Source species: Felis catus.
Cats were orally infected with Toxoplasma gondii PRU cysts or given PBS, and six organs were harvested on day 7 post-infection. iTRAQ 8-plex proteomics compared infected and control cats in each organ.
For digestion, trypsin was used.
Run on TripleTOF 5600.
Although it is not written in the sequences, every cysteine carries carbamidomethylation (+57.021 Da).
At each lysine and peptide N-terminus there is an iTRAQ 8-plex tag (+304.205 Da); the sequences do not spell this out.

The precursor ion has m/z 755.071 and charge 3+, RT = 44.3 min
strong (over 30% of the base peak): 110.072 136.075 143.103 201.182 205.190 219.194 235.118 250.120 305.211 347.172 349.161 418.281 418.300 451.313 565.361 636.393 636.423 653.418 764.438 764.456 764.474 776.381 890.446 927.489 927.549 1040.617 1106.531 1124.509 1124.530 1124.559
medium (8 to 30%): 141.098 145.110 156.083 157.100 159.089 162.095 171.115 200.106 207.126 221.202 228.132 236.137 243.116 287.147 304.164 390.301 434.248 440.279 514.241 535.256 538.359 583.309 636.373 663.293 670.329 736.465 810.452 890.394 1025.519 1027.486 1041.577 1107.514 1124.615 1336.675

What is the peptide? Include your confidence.
IFAQYLVPHNLETEER (99%)

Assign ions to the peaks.
* 110.072 = imm(H)
* 136.075 = imm(Y)
* 304.164 = y2
* 305.211 = cleaved tag
* 347.172 = int. FAQ
* 349.161 = int. PHN
* 390.301 = a1
* 418.300 = b1
* 514.241 = y8++
* 565.361 = b2
* 636.393 = b3
* 663.293 = y5
* 736.465 = a4
* 764.456 = b4
* 776.381 = y6
* 1027.486 = y8
* 1040.617 = b6
* 1106.531 = y9-H2O
* 1107.514 = y9-NH3
* 1124.530 = y9
* 1336.675 = y11

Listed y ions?
y2, y5, y6, y8, y9 and y11.

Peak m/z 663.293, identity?
m/z 663.293 is due to y5, that is, the last 5 residues (ETEER), charge 1+.

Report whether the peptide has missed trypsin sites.
No.